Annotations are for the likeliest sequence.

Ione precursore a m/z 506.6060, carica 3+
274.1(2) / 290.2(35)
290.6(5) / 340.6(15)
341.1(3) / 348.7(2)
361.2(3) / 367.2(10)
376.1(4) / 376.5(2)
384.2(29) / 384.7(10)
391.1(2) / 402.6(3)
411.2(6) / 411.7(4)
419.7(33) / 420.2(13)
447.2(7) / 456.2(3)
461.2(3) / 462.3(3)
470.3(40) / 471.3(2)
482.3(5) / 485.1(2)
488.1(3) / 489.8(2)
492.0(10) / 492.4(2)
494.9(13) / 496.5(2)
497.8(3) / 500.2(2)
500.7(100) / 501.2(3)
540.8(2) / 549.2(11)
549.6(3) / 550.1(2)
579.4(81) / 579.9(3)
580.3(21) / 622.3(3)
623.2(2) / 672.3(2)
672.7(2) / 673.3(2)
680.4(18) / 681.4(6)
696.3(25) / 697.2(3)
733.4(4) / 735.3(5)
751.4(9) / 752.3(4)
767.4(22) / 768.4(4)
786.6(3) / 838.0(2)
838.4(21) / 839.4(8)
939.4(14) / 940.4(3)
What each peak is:
274.1,y2 +VR
411.2,y3 +H
482.3,y4 +A
579.4,y5 +P
290.2,y5++
680.4,y6 +T
340.6,y6++
751.4,y7 +A
411.7,y8++ +A
420.2,b1 +[+304.2071]-D
549.2,b2 +E
696.3,b3 +F
767.4,b4 +A
384.2,b4++
838.4,b5 +A
419.7,b5++
939.4,b6 +T
470.3,b6++
733.4,y7-H2O
367.2,y10+++ or y7-H2O++
500.7,precursor-H2O+++
681.4,y6 13C
697.2,b3 13C
752.3,y7 13C
768.4,b4 13C
839.4,b5 13C
940.4,b6 13C
Assignment: [+304.2071]-DEFAATPAHVR (99%)
Modified residues: a TMTpro tag on the N-terminus; Precursor mass error: +0.2 ppm; Explained intensity: 78%; Bond coverage: 9 of 10; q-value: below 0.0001

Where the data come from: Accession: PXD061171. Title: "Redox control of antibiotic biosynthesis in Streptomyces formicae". The sample is from Streptomyces formicae. Conditions of this sample: material: whole-cell biomass; medium: SFM agar; time: 5 days growth. enzyme=trypsin. Recorded with CID fragmentation (instrument: Orbitrap Eclipse). Fragment tolerance: 0.5 m/z.